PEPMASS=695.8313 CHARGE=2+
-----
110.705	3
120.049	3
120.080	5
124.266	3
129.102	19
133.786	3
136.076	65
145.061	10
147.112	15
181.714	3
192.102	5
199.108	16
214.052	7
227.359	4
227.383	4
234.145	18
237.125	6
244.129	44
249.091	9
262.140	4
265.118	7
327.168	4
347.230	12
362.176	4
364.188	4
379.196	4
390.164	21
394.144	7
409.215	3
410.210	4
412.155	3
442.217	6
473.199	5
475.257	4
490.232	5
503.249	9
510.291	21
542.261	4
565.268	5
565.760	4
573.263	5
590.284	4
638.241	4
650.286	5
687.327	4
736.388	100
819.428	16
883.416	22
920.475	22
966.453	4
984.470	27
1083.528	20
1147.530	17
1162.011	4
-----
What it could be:
* SGVYTM(ox)PEYLSK, 0.99
Formula: C62H95N13O21S | Error: -0.4 ppm | Explained intensity: 80% | Bonds covered: 9 of 11 | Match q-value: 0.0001 | Protein match: Sodium/myo-inositol cotransporter (SLC5A3, P53794) | Position in protein: 104-115 | Organism: Homo sapiens | Measured neutral mass: 1389.648 Da
Matched peaks: y6+ (736.388) | Y immonium (136.076) | b3+ (244.129) | y8+ (984.470) | y8-CH4SO+ (920.475) | y7+ (883.416) | y4+ (510.291) | int(PEY) (390.164) | y1-H2O+ (129.102) | y2+ (234.145) | y9+ (1147.530) | y7-CH4SO+ (819.428) | y1+ (147.112) | y3+ (347.230) | b2+ (145.061) | int(PEYL) (503.249) | int(TM(ox)) (249.091) | int(YTM(ox)-H2O) (394.144) | int(YT) (265.118) | int(YT-CO) (237.125) | y7++ (442.217) | b5-H2O+ (490.232) | y9-H2O++ (565.268) | y8-H2O+ (966.453) | y9-NH3++ (565.760) | int(VYT) (364.188) | parent-NH3++ (687.327) | int(PEYLS) (590.284) | int(YTM(ox)) (412.155)

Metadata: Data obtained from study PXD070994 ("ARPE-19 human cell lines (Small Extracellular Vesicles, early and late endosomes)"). The sample derives from Homo sapiens. Experimental condition: strain: ARPE-19; material: small extracellular vesicles. Proteins were subjected to digestion with trypsin. The mass spectrometer was Q Exactive HF.